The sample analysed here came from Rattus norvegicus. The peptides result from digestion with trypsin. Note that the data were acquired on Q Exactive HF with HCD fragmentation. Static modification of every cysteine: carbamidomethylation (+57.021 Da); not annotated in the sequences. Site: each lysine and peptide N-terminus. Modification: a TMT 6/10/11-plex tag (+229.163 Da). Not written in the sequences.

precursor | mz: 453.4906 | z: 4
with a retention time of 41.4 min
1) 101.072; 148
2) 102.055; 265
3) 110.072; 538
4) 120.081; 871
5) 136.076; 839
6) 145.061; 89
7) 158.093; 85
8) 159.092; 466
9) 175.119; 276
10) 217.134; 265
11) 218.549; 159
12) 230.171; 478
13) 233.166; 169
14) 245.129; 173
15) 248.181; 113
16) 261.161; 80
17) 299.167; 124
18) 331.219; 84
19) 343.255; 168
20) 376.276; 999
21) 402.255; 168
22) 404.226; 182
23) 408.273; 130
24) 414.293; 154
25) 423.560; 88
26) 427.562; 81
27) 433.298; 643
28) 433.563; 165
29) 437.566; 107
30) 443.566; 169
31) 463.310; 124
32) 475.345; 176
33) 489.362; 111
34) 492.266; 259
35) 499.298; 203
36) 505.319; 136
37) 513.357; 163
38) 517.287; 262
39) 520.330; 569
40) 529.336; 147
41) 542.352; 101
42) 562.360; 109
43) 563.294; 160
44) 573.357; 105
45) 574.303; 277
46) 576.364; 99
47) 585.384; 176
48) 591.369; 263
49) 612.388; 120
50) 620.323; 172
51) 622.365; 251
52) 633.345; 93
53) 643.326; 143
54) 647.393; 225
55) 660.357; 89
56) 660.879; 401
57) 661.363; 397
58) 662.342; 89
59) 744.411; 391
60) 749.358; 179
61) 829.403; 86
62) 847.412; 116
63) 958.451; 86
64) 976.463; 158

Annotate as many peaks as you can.
376.28 → y1
433.30 → y2
520.33 → y3
591.37 → y4
331.22 → b1
402.26 → b2
517.29 → b3
574.30 → b4
847.41 → b6
976.46 → b7
573.36 → y4-H2O
643.33 → b5-H2O
829.40 → b6-H2O
958.45 → b7-H2O
102.06 → imm(E)
120.08 → imm(F)
159.09 → imm(W)
230.17 → intact tag

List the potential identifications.
TADGSWEPFASGK [very strong]

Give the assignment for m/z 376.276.
The peak at m/z 376.276 is y1: the last residue (K), charge 1+.